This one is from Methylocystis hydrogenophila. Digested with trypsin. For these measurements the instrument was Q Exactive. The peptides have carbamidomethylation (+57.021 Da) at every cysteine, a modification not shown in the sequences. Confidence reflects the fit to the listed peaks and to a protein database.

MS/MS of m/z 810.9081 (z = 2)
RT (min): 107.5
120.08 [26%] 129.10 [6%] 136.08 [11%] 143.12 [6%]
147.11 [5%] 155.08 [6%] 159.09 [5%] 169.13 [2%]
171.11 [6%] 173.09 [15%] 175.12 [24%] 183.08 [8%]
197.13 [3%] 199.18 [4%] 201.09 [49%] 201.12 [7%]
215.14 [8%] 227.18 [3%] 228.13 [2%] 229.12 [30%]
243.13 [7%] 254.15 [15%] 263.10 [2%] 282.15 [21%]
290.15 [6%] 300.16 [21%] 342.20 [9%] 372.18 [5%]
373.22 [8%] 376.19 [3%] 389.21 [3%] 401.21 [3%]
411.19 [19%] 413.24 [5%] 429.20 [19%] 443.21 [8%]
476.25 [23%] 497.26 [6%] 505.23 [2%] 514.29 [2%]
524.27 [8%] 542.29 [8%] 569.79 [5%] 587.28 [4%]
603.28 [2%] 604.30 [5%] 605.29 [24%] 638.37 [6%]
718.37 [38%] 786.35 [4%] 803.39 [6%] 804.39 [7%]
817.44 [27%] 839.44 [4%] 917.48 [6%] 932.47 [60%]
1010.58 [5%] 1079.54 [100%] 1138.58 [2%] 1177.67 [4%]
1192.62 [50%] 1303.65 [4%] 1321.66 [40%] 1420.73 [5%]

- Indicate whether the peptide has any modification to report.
  No.

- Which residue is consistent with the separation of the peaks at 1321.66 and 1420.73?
  A gap of 99.07 fits valine (V), residue mass 99.07.

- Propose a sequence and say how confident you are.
  EAVELFDVIESVDR [99%]

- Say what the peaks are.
  y1 = 175.12, y2 = 290.15, y3 = 389.21, y4 = 476.25, y5 = 605.29, y6 = 718.37, y7 = 817.44, y8 = 932.47, y9 = 1079.54, y10 = 1192.62, y11 = 1321.66, y12 = 1420.73, b2 = 201.09, b3 = 300.16, b4 = 429.20, b5 = 542.29, b7 = 804.39, y3-NH3 = 372.18, y5-H2O = 587.28, y11-H2O = 1303.65, b2-H2O = 183.08, b3-H2O = 282.15, b4-H2O = 411.19, b5-H2O = 524.27, a2 = 173.09, a4 = 401.21, a5 = 514.29, int(AV-CO) = 143.12, int(AV) = 171.11, int(VE-CO) = 201.12, int(EL-CO) = 215.14, int(VE) = 229.12, int(EL) = 243.13, int(FD) = 263.10, int(VEL) = 342.20, int(LFD) = 376.19, int(AVEL) = 413.24, int(ELFD) = 505.23, F immonium = 120.08

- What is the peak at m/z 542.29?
  Ion: b5. m/z: 542.29. Corresponds to the first 5 residues (EAVEL), charge 1+.

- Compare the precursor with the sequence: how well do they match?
  The error is -1.6 ppm relative to the theoretical m/z of 810.9094.

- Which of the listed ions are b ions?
  b2, b3, b4, b5 and b7.